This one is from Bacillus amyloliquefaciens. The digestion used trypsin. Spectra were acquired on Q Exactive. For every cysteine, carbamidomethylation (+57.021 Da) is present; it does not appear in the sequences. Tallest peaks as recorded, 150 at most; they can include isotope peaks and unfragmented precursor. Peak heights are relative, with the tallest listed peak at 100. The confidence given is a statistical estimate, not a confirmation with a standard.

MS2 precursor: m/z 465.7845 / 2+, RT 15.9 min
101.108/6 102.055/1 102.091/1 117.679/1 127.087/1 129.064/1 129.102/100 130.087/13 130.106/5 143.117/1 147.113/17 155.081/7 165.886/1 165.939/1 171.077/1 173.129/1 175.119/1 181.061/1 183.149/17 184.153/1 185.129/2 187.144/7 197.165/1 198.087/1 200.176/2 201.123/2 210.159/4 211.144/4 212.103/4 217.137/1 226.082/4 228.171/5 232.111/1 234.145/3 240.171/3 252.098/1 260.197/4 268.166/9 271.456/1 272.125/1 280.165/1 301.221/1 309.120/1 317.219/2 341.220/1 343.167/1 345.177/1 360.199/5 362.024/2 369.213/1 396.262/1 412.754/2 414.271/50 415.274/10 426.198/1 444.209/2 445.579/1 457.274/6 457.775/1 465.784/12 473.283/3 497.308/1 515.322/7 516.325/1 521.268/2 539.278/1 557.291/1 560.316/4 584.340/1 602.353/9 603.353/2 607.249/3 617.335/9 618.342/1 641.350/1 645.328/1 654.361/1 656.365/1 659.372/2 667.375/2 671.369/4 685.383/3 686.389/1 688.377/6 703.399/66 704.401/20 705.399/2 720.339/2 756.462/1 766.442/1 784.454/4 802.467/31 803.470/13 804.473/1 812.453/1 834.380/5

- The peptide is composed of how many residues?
  9 residues in total.

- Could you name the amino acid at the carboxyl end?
  The residue is lysine (K).

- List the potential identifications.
  1) KVTSTPGIK 99%

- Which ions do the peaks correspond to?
  101.108 a1, 127.087 internal PG-CO, 129.102 y1-H2O, 130.087 y1-NH3, 130.106 y1-H2O isotope, 147.113 y1, 155.081 internal PG, 173.129 internal VT-CO, 200.176 a2, 201.123 internal VT, 210.159 b2-H2O, 211.144 b2-NH3, 228.171 b2, 260.197 y2, 268.166 internal PGI, 301.221 a3, 317.219 y3, 369.213 internal TPGI, 396.262 y4-H2O, 414.271 y4, 415.274 y4 isotope, 457.274 p-NH3 2+, 457.775 p-NH3 2+ isotope, 465.784 p 2+, 497.308 y5-H2O, 515.322 y5, 516.325 y5 isotope, 584.340 y6-H2O, 602.353 y6, 603.353 y6 isotope, 671.369 b7, 685.383 y7-H2O, 686.389 y7-H2O isotope, 703.399 y7, 704.401 y7 isotope, 705.399 y7 2nd isotope, 756.462 a8, 766.442 b8-H2O, 784.454 b8, 802.467 y8, 803.470 y8 isotope, 804.473 y8 2nd isotope
Probably mixed in: ENAGSINAR [z=2] - 175.119 y1, 360.199 y3, 473.283 y4, 560.316 y5, 617.335 y6, 688.377 y7